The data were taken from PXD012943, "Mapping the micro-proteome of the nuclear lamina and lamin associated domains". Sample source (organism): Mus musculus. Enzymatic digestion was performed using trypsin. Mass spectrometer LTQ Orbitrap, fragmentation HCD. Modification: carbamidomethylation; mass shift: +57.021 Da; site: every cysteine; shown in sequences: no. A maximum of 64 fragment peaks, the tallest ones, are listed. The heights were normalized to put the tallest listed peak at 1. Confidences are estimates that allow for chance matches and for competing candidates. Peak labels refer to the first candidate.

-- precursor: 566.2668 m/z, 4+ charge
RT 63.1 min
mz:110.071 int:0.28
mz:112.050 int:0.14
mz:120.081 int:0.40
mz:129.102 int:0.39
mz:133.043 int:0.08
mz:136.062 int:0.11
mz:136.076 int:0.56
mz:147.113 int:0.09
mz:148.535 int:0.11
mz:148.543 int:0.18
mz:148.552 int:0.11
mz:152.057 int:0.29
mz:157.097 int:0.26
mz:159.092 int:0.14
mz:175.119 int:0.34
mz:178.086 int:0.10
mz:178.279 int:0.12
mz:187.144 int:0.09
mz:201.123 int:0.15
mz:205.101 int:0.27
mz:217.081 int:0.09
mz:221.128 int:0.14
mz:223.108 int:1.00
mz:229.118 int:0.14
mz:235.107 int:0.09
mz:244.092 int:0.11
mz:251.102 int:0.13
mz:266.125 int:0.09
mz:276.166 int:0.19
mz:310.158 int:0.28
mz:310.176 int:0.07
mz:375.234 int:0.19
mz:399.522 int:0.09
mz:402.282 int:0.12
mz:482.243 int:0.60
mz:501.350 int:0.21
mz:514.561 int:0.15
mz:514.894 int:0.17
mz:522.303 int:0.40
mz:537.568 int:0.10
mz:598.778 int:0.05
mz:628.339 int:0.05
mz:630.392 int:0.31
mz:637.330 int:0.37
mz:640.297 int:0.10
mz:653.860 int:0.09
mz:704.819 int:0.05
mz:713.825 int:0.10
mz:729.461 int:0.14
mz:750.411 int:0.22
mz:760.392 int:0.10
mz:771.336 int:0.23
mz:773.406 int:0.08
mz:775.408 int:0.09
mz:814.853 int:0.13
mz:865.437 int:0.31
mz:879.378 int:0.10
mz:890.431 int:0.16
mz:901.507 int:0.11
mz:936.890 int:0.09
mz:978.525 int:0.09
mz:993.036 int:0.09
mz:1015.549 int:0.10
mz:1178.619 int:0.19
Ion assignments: y1 at 175.12; y3 at 402.28; y4 at 501.35; y5 at 630.39; y6 at 729.46; y8 at 901.51; y9 at 1015.55; y10 at 1178.62; y11++ at 653.86; y13++ at 775.41; y15++ at 890.43; b2 at 251.10; a2 at 223.11; immonium Y at 136.08; immonium W at 159.09
First choice: SYTMDDGWKYNGDVEVVKR
Reliability: 0.99
Calculated monoisotopic mass: 2261.0423 Da; Precursor error: -1.8 ppm; Explained intensity: 31%; Bond coverage: 12 of 18; From protein: LIM domain only 7 (Lmo7, A0AAQ4VMW3); Protein positions: 925-943; Organism: Mus musculus; Order not shown by the fragments: S1-Y2, T3-M4, G7-W8, G12-D13, V17-K18